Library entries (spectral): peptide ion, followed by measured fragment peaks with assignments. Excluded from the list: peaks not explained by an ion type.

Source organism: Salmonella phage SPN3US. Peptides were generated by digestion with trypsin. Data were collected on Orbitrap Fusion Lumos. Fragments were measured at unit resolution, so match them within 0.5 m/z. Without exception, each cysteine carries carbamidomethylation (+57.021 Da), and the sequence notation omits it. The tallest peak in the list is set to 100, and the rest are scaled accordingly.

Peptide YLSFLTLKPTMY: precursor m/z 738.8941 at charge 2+
120.1	9	imm(F)
182.1	15	y1+
249.1	100	a2+
277.2	43	b2+
313.1	15	y2+
346.2	21	b3-H2O+
364.2	18	b3+
483.2	5	a4+
493.2	10	b4-H2O+ or y4-H2O+
511.2	51	y4+ or b4+
596.4	5	a5+
621.3	6	y5-H2O+
639.2	29	y5+
752.3	10	y6+
820.4	4	b7-H2O+
853.4	21	y7+
854.3	4	y7+ 13C
966.4	14	y8+
1113.5	6	y9+
1200.6	11	y10+
Reliability: very strong